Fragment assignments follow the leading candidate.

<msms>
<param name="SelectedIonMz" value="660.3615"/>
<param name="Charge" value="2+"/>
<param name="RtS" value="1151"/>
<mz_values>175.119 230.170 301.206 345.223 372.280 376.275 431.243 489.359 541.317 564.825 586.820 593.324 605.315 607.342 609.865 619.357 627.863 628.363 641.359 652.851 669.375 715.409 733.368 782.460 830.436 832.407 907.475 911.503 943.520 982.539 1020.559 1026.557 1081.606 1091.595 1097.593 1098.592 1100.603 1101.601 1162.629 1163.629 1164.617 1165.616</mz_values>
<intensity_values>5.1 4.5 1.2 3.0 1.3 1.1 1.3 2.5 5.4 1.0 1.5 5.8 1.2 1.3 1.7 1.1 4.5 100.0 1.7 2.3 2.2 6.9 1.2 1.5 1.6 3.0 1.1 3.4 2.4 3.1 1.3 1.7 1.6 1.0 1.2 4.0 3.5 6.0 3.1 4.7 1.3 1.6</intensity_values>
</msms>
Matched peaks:
m/z 175.119: y1
m/z 345.223: y3
m/z 715.409: y6
m/z 830.436: y7
m/z 943.520: y8
m/z 605.315: b3
m/z 733.368: b4
m/z 541.317: b3-CH4SO
m/z 669.375: b4-CH4SO
m/z 782.460: b5-CH4SO
m/z 911.503: b6-CH4SO
m/z 982.539: b7-CH4SO
m/z 1081.606: b8-CH4SO
m/z 628.363: precursor-CH4SO++
m/z 230.170: intact tag
Call: [TMT6plex]-M[Oxidation]LDQLEAVR 90%
Modified residues: a TMT 6/10/11-plex tag on the N-terminus and oxidation on M1
Precursor mass error: -2.5 ppm
Explained intensity: 70%
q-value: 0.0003
Protein: RNA polymerase II degradation factor 1 (CTHT_0035110, G0S6P4)
Position in protein: 426-434
Residues the ladder does not order: L5-E6, A7-V8

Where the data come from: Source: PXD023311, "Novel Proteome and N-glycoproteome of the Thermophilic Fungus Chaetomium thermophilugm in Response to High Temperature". The sample under study is from Thermochaetoides thermophila. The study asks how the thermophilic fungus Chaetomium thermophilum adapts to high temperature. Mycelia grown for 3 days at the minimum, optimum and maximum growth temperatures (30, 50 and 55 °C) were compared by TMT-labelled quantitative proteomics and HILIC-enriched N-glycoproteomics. Sample conditions: strain: CGMCC 3.17990; material: mycelium; medium: CCM medium; time: 3 days growth; temperature: 30, 50 and 55 °C mixed in one TMT set; fraction: 12. The protease here was trypsin. The mass spectrometer used was Q Exactive Plus, with HCD as the fragmentation method.